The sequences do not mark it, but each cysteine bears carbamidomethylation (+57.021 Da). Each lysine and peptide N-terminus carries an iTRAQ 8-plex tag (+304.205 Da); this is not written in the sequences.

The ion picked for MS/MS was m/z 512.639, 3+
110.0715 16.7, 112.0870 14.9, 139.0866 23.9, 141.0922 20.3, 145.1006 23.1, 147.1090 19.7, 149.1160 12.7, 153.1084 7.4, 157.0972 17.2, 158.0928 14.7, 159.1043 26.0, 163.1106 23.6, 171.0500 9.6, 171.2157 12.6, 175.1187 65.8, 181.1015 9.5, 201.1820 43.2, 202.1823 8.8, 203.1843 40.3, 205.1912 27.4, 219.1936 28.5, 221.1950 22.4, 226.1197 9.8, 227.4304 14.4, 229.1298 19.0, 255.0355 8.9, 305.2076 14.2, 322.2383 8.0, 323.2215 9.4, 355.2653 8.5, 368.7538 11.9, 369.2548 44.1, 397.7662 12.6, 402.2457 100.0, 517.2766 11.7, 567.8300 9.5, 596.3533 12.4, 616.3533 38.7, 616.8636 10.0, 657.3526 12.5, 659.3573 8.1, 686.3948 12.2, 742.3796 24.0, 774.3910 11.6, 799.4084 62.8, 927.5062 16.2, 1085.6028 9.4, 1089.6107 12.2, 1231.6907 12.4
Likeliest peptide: KGPQDGVAR
Confidence: 0.99
Modifications: only the fixed ones; Explained intensity: 39%; Cleavages seen: 6 of 8; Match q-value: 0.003; From protein: Tetratricopeptide repeat protein 17 (TTC17, A0A452E8W5)
Assigned peaks:
110.0715 16.7 "none", 112.0870 14.9 "immonium R-NH3", 139.0866 23.9 "none", 141.0922 20.3 "none", 145.1006 23.1 "none", 147.1090 19.7 "none", 149.1160 12.7 "none", 153.1084 7.4 "none", 157.0972 17.2 "none", 158.0928 14.7 "y1-NH3", 159.1043 26.0 "none", 163.1106 23.6 "none", 171.0500 9.6 "none", 171.2157 12.6 "none", 175.1187 65.8 "y1", 181.1015 9.5 "none", 201.1820 43.2 "none", 202.1823 8.8 "none", 203.1843 40.3 "none", 205.1912 27.4 "none", 219.1936 28.5 "none", 221.1950 22.4 "none", 226.1197 9.8 "none", 227.4304 14.4 "none", 229.1298 19.0 "y2-NH3", 255.0355 8.9 "none", 305.2076 14.2 "none", 322.2383 8.0 "none", 323.2215 9.4 "none", 355.2653 8.5 "none", 368.7538 11.9 "none", 369.2548 44.1 "b1++", 397.7662 12.6 "b2++", 402.2457 100.0 "y4", 517.2766 11.7 "y5", 567.8300 9.5 "b5++", 596.3533 12.4 "b6++", 616.3533 38.7 "none", 616.8636 10.0 "none", 657.3526 12.5 "none", 659.3573 8.1 "none", 686.3948 12.2 "none", 742.3796 24.0 "y7", 774.3910 11.6 "none", 799.4084 62.8 "y8", 927.5062 16.2 "none", 1085.6028 9.4 "none", 1089.6107 12.2 "none", 1231.6907 12.4 "none"

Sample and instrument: In terms of species, the sample is from Capra hircus. Digestion was done with trypsin. The instrument used was Q Exactive HF.